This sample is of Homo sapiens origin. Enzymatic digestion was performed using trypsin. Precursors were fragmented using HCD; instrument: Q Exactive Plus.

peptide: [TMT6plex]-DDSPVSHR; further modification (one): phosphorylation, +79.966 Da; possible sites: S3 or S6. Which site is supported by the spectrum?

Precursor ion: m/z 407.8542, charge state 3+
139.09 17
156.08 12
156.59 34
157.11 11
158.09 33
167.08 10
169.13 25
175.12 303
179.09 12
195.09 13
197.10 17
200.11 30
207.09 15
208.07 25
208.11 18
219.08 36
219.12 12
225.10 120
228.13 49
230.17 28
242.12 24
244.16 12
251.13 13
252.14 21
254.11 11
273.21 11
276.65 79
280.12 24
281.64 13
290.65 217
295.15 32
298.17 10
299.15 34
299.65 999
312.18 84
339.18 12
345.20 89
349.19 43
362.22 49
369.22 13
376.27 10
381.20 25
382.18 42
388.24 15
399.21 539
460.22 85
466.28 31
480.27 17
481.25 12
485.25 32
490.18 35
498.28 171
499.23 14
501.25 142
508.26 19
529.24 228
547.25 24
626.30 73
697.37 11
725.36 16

Modified at S3: [TMT6plex]-DDS[Phospho]PVSHR. The ions y3 2+ at 200.11, y3 at 399.21 and y4 at 498.28 fit S3 and not S6.

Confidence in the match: high
Fragment ions: 175.12 -> y1 +R; 312.18 -> y2 +H; 156.59 -> y2 2+; 399.21 -> y3 +S; 200.11 -> y3 2+; 498.28 -> y4 +V; 298.17 -> y5 2+ +P; 345.20 -> b1 +[TMT6plex]-D; 460.22 -> b2 +D; 157.11 -> y1-H2O; 158.09 -> y1-NH3; 295.15 -> y2-NH3; 381.20 -> y3-H2O; 382.18 -> y3-NH3; 480.27 -> y4-H2O; 481.25 -> y4-NH3; 529.24 -> b3-H3PO4; 626.30 -> b4-H3PO4; 725.36 -> b5-H3PO4; 197.10 -> internal-SH-CO; 207.09 -> internal-SH-H2O; 225.10 -> internal-SH; 230.17 -> cleaved tag